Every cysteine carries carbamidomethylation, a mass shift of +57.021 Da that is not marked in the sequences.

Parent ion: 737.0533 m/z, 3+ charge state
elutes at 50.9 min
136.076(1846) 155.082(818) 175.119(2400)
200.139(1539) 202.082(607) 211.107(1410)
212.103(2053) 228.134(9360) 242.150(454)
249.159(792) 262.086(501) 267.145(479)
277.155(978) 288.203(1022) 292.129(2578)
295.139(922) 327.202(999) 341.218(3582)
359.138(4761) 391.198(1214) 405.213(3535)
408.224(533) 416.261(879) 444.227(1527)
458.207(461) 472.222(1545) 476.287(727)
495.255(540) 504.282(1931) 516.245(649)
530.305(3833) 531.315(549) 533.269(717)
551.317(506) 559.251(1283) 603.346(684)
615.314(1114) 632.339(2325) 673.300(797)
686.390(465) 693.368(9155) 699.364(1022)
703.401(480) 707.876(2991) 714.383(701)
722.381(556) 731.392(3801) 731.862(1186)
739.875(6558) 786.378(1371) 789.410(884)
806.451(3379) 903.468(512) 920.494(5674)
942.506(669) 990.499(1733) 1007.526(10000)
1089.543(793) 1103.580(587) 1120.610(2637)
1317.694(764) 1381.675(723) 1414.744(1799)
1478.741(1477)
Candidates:
  VQLYQVPGGM(+15.99)ISNLYNQLR - near certain, 98%
Modified residues: oxidation on M10; Formula: C98H157N27O29S; Calculated monoisotopic mass: 2208.1361 Da; Precursor mass error: +0.9 ppm; Source protein: Oxaloacetate decarboxylase alpha subunit (lpg0466, Q5ZYA6); Residues: 297-315; Observed mass: 2208.138 Da; Residues the ladder does not order: V1-Q2, P7-G9
Marked peaks: Y immonium at 136.076, PG internal at 155.082, y1 at 175.119, a2 at 200.139, SN internal at 202.082, b2-NH3 at 211.107, PGG internal at 212.103, b2 at 228.134, QL internal at 242.150, LY-CO internal at 249.159, GGM(+15.99) internal at 262.086, LY internal at 277.155, y2 at 288.203, YQ internal at 292.129, b3 at 341.218, PGGM(+15.99) internal at 359.138, YQV internal at 391.198, QLY internal at 405.213, y3 at 416.261, PGGM(+15.99)I internal at 472.222, a4 at 476.287, b4 at 504.282, y4 at 530.305, QLYQ internal at 533.269, PGGM(+15.99)IS internal at 559.251, b5-NH3 at 615.314, b5 at 632.339, y5 at 693.368, y13-CH4SO²⁺ at 707.876, b6-NH3 at 714.383, y13²⁺ at 739.875, y14²⁺ at 789.410, y6 at 806.451, y7-NH3 at 903.468, y7 at 920.494, b9 at 942.506, y8-NH3 at 990.499, y8 at 1007.526, b10 at 1089.543, y9-NH3 at 1103.580, y9 at 1120.610, y12-CH4SO at 1317.694, y13-CH4SO at 1414.744, y13 at 1478.741

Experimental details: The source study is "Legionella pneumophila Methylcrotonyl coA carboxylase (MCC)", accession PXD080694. The study's record names Legionella pneumophila subsp. pneumophila and Legionella pneumophila subsp. pneumophila str. Philadelphia 1. StrepXT affinity purification, SDS-PAGE, gel band excision, digestion, LC-MS/MS on Orbitrap Exploris 240. Sample details: strain: Philadelphia 1 (ATCC 33152); extract: StrepXT affinity purification, SDS-PAGE gel band. The digestion used trypsin. Instrument of acquisition: Orbitrap Exploris 240.